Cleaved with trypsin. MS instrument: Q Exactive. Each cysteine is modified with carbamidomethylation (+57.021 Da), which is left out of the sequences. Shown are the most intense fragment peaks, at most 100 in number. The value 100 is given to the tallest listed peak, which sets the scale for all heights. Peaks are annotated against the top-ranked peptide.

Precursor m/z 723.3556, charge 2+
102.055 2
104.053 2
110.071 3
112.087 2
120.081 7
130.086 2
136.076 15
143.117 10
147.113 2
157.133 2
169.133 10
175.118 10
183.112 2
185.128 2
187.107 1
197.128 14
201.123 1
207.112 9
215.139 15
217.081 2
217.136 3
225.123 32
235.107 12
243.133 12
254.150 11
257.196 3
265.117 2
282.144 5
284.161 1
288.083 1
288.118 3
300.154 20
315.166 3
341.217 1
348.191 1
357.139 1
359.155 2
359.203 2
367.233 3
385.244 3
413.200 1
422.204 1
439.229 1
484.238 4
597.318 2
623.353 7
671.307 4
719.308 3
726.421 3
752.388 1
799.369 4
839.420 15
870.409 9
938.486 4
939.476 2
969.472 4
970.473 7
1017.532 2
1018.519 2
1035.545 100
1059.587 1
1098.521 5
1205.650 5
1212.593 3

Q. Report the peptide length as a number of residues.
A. A total of 12 residues.

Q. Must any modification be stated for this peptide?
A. No, there is none to report.

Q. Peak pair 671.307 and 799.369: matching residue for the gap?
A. With a residue mass of 128.059, glutamine (Q) matches the gap of 128.062.

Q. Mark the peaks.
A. y1 (175.118), y5 (671.307), y6 (799.369), y7 (870.409), y8 (969.472), y9 (1098.521), b2 (235.107), b3 (348.191), a2 (207.112), imm E (102.055), imm R-NH3 (112.087), imm F (120.081), imm Y (136.076)

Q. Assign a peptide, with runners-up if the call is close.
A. YALEVAQGYFER [0.99]

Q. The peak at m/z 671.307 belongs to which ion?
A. m/z 671.307 is due to y5, that is, the last 5 residues (GYFER), charge 1+.